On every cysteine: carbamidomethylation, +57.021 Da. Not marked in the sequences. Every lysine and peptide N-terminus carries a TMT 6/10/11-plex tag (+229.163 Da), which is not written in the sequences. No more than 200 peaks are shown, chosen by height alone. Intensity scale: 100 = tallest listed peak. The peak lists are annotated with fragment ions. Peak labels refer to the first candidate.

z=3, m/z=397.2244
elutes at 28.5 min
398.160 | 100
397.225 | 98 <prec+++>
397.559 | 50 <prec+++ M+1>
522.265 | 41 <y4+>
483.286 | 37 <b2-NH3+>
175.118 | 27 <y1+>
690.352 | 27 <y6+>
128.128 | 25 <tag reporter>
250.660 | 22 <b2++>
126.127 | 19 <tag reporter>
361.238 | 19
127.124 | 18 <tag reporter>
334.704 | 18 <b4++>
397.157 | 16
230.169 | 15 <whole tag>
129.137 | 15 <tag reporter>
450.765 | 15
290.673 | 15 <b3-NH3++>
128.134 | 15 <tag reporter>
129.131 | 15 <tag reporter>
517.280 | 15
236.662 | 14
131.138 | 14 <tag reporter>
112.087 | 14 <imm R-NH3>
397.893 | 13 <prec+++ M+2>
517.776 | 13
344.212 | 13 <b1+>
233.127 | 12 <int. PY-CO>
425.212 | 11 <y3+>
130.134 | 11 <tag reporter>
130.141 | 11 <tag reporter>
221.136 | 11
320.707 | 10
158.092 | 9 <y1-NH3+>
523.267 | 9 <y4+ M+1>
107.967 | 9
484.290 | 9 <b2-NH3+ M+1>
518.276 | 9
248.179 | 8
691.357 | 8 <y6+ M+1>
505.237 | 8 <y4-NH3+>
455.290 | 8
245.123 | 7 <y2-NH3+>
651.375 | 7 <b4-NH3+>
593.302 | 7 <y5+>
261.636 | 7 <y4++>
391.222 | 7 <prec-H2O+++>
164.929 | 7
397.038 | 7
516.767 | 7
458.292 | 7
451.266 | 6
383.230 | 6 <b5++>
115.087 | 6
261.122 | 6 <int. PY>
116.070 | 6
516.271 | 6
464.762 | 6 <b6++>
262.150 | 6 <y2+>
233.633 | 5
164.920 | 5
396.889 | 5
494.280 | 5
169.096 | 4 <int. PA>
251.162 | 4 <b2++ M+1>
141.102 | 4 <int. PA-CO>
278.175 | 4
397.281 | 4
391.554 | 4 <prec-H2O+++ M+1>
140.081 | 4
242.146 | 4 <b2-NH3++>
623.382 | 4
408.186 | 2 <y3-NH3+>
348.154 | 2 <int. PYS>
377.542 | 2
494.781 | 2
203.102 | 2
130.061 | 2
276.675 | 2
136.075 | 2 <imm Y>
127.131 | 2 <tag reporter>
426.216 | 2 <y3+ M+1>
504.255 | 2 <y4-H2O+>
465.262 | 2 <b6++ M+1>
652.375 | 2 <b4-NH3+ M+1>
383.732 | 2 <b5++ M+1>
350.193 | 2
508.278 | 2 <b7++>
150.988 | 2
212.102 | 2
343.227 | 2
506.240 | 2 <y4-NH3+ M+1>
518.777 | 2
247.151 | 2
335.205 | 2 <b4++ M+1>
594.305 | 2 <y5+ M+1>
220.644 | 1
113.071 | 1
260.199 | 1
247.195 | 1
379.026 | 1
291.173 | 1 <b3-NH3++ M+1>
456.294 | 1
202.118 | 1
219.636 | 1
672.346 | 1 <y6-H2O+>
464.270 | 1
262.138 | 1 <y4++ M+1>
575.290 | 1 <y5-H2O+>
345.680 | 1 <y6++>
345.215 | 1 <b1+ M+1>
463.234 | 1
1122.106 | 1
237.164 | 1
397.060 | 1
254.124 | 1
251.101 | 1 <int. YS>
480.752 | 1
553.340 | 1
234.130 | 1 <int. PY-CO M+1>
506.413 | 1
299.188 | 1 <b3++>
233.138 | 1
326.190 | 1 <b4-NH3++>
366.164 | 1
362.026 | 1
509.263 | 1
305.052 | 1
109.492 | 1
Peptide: NRPAPYSR [99%]
Molecular formula: C49[13C]4H85N16[15N]O14
Theoretical neutral mass: 1188.6566 Da
Precursor mass error: -4.4 ppm
Backbone bonds with an ion: 7 of 7
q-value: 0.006
Measured neutral mass: 1188.651 Da
Order taken from the database: none

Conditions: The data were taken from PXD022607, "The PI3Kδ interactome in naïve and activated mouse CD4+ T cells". Taxonomy: Mus musculus. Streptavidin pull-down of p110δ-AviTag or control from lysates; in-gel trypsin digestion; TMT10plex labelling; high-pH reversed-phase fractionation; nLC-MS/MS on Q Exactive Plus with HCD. Sample conditions: material: CD4+ T cell blasts; extract: streptavidin affinity purification; mixed: p110δ-AviTag vs control pull-down, unstimulated vs TCR-stimulated. Proteins were subjected to digestion with trypsin. Note that the data were acquired on Q Exactive Plus with HCD fragmentation.